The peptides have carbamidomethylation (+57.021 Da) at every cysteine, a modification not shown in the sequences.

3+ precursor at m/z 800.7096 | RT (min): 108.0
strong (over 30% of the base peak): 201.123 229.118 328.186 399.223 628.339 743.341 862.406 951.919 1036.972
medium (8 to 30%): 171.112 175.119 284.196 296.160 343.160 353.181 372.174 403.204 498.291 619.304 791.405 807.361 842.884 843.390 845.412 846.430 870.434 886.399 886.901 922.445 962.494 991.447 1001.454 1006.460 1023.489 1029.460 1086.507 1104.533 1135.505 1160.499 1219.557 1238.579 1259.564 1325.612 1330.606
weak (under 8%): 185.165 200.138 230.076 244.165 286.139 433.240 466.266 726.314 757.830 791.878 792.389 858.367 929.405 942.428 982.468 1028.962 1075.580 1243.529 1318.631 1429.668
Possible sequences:
1. DLVAVMSAVRDGQEADPQDNNR - high, 99%
Mods: none
Molecular formula: C96H158N32O38S
Error: -2.7 ppm
Explained intensity: 59%
Bond coverage: 14 of 21
From protein: Leukotriene A(4) hydrolase (LTA4H, A0A671UCF5)
Protein positions: 163-184
Order not fixed by the main ion series: D1-L2, R10-D11, G12-E14, P17-D19
Fragment ions: 171.112 int. VA; 175.119 y1; 201.123 a2; 229.118 b2; 230.076 int. DN; 284.196 int. LVA; 328.186 b3; 372.174 y6^2; 399.223 b4; 403.204 y3; 498.291 b5; 726.314 y6-17; 743.341 y6; 757.830 y13^2; 807.361 y14^2; 842.884 y15^2; 843.390 y15^2 isotope; 858.367 y7; 886.399 y16^2; 886.901 y16^2 isotope; 929.405 y8; 951.919 y17^2; 1001.454 y18^2; 1036.972 y19^2; 1086.507 y20^2; 1243.529 y11

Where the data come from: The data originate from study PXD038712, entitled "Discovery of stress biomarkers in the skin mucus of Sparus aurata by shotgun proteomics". The sample was obtained from Sparus aurata. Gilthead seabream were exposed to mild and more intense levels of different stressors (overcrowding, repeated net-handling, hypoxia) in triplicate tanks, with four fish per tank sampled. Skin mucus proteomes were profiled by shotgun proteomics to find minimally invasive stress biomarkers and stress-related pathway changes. Recorded for this sample: material: skin mucus; treatment: hypoxia. The peptides result from digestion with trypsin. Mass spectrometer used: Q Exactive.